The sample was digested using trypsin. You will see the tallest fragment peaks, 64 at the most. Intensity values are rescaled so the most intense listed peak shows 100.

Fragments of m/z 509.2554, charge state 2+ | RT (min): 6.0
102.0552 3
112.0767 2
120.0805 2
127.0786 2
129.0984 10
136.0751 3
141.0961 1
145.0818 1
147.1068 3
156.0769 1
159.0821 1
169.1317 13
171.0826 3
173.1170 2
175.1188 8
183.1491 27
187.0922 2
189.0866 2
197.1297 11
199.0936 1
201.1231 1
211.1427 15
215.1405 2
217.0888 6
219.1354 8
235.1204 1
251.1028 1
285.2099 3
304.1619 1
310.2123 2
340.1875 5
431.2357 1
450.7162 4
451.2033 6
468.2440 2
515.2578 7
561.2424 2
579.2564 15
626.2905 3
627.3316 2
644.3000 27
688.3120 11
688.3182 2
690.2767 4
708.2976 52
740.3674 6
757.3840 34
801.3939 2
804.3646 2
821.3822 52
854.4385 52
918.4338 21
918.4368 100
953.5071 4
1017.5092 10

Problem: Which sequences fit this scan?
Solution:
1. VPLEQM[+15.9949]ER: 99%

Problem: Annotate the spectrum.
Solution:
102.0552: Imm-E
169.1317: a2
175.1188: y1
197.1297: b2
304.1619: y2
310.2123: b3
340.1875: internal PLE
450.7162: y7-H2O^2+
468.2440: internal PLEQ
515.2578: y4-CH4SO
561.2424: y4-H2O
579.2564: y4
644.3000: y5-CH4SO
708.2976: y5
757.3840: y6-CH4SO
821.3822: y6
854.4385: y7-CH4SO
918.4338: y7
1017.5092: precursor

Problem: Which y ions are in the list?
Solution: y1, y2, y4, y5, y6 and y7.

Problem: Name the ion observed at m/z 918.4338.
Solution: The ion at m/z 918.4338 is y7, corresponding to the last 7 residues (PLEQMER), charge 1+.